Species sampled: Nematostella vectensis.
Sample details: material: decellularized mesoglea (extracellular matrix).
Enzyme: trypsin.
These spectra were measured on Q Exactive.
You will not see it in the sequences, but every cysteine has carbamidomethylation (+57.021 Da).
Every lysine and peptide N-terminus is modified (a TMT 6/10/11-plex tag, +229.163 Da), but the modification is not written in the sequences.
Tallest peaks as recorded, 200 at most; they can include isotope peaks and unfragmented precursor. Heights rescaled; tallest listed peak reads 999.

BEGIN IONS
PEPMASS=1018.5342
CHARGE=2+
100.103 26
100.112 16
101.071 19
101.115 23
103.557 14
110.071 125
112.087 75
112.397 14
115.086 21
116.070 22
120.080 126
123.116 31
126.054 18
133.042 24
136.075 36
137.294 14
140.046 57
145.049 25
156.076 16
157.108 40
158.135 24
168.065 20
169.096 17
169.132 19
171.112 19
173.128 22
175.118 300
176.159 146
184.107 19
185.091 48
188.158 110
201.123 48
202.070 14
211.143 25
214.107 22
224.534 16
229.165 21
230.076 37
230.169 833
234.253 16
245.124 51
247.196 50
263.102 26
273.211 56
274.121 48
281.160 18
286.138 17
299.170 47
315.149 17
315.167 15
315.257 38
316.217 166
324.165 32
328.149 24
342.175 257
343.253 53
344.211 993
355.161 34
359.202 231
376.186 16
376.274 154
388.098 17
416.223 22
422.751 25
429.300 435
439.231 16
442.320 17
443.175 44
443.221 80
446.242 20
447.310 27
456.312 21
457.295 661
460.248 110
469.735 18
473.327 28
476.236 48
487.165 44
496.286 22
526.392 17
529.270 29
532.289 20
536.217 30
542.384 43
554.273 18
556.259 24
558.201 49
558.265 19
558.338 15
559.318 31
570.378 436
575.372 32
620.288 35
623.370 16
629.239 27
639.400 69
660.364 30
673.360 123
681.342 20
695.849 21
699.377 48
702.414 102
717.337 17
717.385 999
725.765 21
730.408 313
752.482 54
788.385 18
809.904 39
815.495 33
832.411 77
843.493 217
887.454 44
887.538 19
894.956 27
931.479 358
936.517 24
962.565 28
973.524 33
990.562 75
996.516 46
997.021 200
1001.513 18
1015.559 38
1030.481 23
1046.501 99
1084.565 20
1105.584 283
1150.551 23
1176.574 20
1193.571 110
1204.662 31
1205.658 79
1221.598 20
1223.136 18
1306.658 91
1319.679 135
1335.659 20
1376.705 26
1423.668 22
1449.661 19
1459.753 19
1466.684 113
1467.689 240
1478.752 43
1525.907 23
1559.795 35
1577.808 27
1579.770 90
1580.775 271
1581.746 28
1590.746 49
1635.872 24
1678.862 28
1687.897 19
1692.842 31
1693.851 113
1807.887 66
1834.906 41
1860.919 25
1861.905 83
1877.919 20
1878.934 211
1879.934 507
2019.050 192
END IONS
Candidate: NILCLFDVDGTVTPSR
Confidence: almost certain
Chemical formula: C86[13C]4H147N22[15N]O28S | Monoisotopic mass: 2035.0611 Da | Precursor error: -3.6 ppm | Matched intensity: 62% | Backbone bonds with an ion: 14 of 15 | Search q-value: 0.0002 | Protein match: Phosphomannomutase (NEMVEDRAFT_v1g159761, A7RKH5) | Organism: Nematostella vectensis
Assignments: {"112.087": "R-NH3 immonium", "120.080": "F immonium", "133.042": "C(cam) immonium", "157.108": "y1-H2O", "173.128": "internal TV-CO", "175.118": "y1", "185.091": "internal PS", "201.123": "internal TV", "230.169": "intact tag", "245.124": "y2-NH3", "263.102": "internal FD", "274.121": "internal LC", "286.138": "internal TPS", "316.217": "a1", "342.175": "y3-NH3", "344.211": "b1", "359.202": "y3", "376.186": "internal LFD", "429.300": "a2", "443.221": "y4-NH3", "457.295": "b2", "460.248": "y4", "536.217": "internal CLFD", "542.384": "a3", "559.318": "y5", "570.378": "b3", "660.364": "y6", "699.377": "y7-H2O", "702.414": "a4", "717.385": "y7", "730.408": "b4", "815.495": "a5", "832.411": "y8", "843.493": "b5", "931.479": "y9", "962.565": "a6", "973.524": "b6-NH3", "990.562": "b6", "1046.501": "y10", "1105.584": "b7", "1193.571": "y11", "1204.662": "b8", "1306.658": "y12", "1319.679": "b9", "1376.705": "b10", "1449.661": "y13-NH3", "1466.684": "y13", "1559.795": "b12-NH3", "1579.770": "y14", "1692.842": "y15"}